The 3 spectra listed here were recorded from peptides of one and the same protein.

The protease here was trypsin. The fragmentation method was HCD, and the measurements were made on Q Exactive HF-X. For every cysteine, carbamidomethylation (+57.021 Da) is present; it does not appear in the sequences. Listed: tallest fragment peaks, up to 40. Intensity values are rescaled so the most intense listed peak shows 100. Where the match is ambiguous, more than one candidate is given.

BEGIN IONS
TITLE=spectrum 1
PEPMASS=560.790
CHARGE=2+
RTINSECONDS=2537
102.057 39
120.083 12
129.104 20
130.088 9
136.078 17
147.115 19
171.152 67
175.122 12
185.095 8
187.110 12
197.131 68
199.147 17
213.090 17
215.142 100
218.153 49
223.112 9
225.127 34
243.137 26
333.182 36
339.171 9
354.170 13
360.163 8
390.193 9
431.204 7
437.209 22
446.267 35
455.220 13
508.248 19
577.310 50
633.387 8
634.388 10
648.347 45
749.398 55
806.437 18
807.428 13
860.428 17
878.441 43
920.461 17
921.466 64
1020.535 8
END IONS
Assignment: ELETAMLDAK (prob. 99%)
Fragment assignments: 102.057: a1, 129.104: y1-H2O, 130.088: y1-NH3, 147.115: y1, 215.142: a2, 218.153: y2, 225.127: b2-H2O, 243.137: b2, 333.182: y3, 354.170: b3-H2O, 360.163: int. MLD, 431.204: int. AMLD, 446.267: y4, 455.220: b4-H2O, 577.310: y5, 648.347: y6, 749.398: y7, 860.428: y8-H2O, 878.441: y8

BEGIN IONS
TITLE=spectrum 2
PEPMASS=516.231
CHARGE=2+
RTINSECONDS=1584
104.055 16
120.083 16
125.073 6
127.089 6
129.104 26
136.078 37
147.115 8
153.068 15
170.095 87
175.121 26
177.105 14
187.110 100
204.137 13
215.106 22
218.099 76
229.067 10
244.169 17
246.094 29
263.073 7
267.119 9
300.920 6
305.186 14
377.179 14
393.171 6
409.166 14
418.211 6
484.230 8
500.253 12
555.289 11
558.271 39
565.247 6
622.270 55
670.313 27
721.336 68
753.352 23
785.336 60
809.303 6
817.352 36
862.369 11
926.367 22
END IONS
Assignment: DVM[Oxidation]DSYTGK (prob. 99%)
Fragment assignments: 104.055: imm M, 129.104: y1-H2O, 136.078: imm Y, 147.115: y1, 187.110: a2, 204.137: y2, 215.106: b2, 305.186: y3, 484.230: precursor-CH4SO(2+), 555.289: y5, 670.313: y6, 753.352: y7-CH4SO, 817.352: y7
Likely co-fragmented peptide: NMYGM[Oxidation]NER (2+), giving 175.121: y1, 246.094: b2, 418.211: y3, 565.247: y4, 622.270: y5, 785.336: y6

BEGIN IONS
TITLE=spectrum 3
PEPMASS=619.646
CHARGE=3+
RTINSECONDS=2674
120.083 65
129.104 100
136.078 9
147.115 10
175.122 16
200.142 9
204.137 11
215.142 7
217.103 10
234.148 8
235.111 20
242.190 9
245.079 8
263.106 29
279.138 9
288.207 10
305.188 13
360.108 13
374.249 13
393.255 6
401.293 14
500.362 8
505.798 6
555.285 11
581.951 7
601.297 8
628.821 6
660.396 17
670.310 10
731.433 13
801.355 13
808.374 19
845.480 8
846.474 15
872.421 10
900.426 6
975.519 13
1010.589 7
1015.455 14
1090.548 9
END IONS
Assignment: IKDEDLKDVMDSYTGK (prob. 99%)
Fragment assignments: 129.104: y1-H2O, 136.078: imm Y, 147.115: y1, 204.137: y2, 242.190: b2, 305.188: y3, 360.108: int. DED, 555.285: y5, 581.951: y15(3+), 601.297: b5, 628.821: y11(2+), 670.310: y6, 801.355: y7, 808.374: y14(2+), 872.421: y15(2+), 900.426: y8, 1015.455: y9
Likely co-fragmented peptide: FDENACVIIR (2+), giving 175.122: y1, 263.106: b2, 288.207: y2, 401.293: y3, 500.362: y4, 660.396: y5, 731.433: y6, 845.480: y7

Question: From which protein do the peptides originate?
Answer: Foldase protein PrsA (prsA, A0AAW8RA13, Carnobacterium divergens).

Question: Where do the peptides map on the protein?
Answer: ELETAMLDAK (240-249), IKDEDLKDVMDSYTGK (271-286), DVMDSYTGK (278-286).

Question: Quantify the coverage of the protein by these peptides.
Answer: Residue count: 26 covered of 307 total (8%).